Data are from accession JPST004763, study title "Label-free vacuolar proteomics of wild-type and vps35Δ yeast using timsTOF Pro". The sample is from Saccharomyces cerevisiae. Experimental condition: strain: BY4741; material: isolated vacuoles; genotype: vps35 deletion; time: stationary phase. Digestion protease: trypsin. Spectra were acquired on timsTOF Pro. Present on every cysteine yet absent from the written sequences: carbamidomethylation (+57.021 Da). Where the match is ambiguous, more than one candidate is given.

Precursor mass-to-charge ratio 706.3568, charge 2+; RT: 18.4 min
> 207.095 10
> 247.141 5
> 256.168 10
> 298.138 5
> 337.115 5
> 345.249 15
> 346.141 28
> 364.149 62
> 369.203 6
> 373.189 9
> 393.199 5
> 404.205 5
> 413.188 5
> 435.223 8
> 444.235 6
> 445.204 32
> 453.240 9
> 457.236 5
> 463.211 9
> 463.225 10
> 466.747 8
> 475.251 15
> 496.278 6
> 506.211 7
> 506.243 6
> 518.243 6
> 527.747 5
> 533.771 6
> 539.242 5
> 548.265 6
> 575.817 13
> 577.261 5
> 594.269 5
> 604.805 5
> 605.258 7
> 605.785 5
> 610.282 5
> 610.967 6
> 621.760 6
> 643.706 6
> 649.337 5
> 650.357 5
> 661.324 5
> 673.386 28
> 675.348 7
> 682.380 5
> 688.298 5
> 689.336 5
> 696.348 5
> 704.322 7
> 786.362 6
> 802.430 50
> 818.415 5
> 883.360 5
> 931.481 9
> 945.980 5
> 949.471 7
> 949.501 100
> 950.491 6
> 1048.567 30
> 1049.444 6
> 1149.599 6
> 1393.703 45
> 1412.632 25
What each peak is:
mz,ion
345.249,y3
673.386,y6
802.430,y7
949.501,y8
475.251,y8++
1048.567,y9
1149.599,y10
364.149,b3
463.225,b4
610.282,b5
393.199,y7-NH3++
931.481,y8-H2O
466.747,y8-NH3++
346.141,b3-H2O
445.204,b4-H2O
1049.444,b9-H2O
435.223,a4
247.141,int. VF
Candidates:
- FDTVFENDVVVK, confident, 99%
Monoisotopic mass: 1410.7031 Da | Error: -2.9 ppm | Intensity explained: 55% | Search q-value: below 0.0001 | Organism: Saccharomyces cerevisiae | Measured neutral mass: 1410.699 Da